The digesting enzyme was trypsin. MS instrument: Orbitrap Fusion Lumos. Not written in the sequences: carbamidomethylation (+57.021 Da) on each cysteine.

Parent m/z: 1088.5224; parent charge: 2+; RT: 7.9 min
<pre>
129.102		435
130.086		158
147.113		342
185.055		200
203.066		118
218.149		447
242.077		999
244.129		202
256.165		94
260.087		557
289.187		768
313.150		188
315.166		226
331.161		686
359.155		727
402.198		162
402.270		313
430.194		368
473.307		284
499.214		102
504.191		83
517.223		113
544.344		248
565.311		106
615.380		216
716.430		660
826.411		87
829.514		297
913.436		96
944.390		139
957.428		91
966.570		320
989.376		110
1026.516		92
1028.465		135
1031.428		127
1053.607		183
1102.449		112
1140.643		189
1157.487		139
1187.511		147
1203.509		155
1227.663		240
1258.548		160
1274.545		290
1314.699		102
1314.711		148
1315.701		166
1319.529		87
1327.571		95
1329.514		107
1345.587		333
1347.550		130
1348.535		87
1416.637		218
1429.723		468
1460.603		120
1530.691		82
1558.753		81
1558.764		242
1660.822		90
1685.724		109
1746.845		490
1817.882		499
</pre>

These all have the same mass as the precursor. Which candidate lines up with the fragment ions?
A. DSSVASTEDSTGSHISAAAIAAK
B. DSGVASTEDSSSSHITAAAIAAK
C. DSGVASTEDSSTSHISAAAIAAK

Answer: B, DSGVASTEDSSSSHITAAAIAAK.

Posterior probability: 99%
Assignments: 129.10 y1-H2O | 130.09 y1-NH3 | 147.11 y1 | 185.06 b2-H2O | 203.07 b2 | 218.15 y2 | 242.08 b3-H2O | 244.13 SGV internal | 256.17 AAI internal | 260.09 b3 | 289.19 y3 | 315.17 SGVA internal | 331.16 a4 | 359.16 b4 | 402.20 a5 | 402.27 y4 | 430.19 b5 | 473.31 y5 | 499.21 b6-H2O | 517.22 b6 | 544.34 y6 | 615.38 y7 | 716.43 y8 | 829.51 y9 | 966.57 y10 | 1053.61 y11 | 1140.64 y12 | 1227.66 y13 | 1314.70 y14 | 1329.51 b14-H2O | 1429.72 y15 | 1460.60 b15 | 1558.76 y16 | 1685.72 b18-H2O | 1746.85 y18 | 1817.88 y19